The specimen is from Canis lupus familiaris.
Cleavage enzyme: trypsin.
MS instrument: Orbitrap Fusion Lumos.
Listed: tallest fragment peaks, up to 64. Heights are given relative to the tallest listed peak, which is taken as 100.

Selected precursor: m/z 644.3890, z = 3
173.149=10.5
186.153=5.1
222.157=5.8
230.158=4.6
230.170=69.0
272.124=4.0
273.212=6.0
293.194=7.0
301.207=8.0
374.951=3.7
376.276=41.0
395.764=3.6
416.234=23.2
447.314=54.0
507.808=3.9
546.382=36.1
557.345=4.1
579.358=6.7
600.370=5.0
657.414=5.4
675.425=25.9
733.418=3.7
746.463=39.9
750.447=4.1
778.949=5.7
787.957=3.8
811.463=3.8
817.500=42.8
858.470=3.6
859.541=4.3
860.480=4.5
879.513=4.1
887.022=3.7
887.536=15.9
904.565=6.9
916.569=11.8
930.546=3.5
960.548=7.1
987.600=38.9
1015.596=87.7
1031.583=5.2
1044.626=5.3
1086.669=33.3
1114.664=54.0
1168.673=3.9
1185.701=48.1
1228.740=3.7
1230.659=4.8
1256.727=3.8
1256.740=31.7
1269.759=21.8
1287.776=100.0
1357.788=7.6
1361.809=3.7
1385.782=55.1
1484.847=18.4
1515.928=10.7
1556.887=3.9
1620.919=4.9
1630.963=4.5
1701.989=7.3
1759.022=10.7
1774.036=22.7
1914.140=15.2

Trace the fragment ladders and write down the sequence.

The precursor at m/z 644.3890, charge 3+, has a neutral mass of 1930.145 Da.

With water plus a proton (19.018) as the starting point, the y ladder from the C-terminus reads:
y1 376.276: +357.258 = K(+229.16)
y2 447.314: +71.038 = A
y3 546.382: +99.068 = V
y4 675.425: +129.043 = E
y5 746.463: +71.038 = A
y6 817.500: +71.037 = A
y7 916.569: +99.069 = V
y8 1044.626: +128.057 = Q
y10 1515.928: +471.302 = maybe K(+229.16) + N; order not shown
y11 1630.963: +115.035 = D
Remainder from the last y ion to MH+: 300.19 = A with the terminal +229.16

Here is the b series, read from the N-terminus and starting from a proton (1.007):
b1 301.207: +300.200 = A with the terminal +229.16
b2 416.234: +115.027 = D
b4 887.536: +471.302 = maybe K(+229.16) + N; order not shown
b5 1015.596: +128.060 = Q
b6 1114.664: +99.068 = V
b7 1185.701: +71.037 = A
b8 1256.740: +71.039 = A
b9 1385.782: +129.042 = E
b10 1484.847: +99.065 = V
Step from the last b ion to MH+ less water: 428.29 = maybe A + K(+229.16); order not shown

These singly charged ions give only part of the sequence: (+229.16)-AD[471.302]QVAAEVAK(+229.16).

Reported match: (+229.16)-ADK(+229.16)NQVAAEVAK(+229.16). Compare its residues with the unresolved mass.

- K(+229.16)N: calculated 471.301, observed 471.302
Whole peptide: calculated 1930.146 Da, measured 1930.145.

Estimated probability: 0.99
Fragment assignments: intact tag at 230.170, int. AAE at 272.124, a1+ at 273.212, b1+ at 301.207, y1+ at 376.276, b2+ at 416.234, y2+ at 447.314, y3+ at 546.382, int. K(+229.16)NQ at 600.370, y4-H2O+ at 657.414, y4+ at 675.425, y5+ at 746.463, y6+ at 817.500, a4+ at 859.541, b4+ at 887.536, y7+ at 916.569, a5+ at 987.600, b5+ at 1015.596, y8+ at 1044.626, a6+ at 1086.669, b6+ at 1114.664, b7-NH3+ at 1168.673, b7+ at 1185.701, a8+ at 1228.740, b8+ at 1256.740, a9+ at 1357.788, b9+ at 1385.782, b10+ at 1484.847, y10+ at 1515.928, y11+ at 1630.963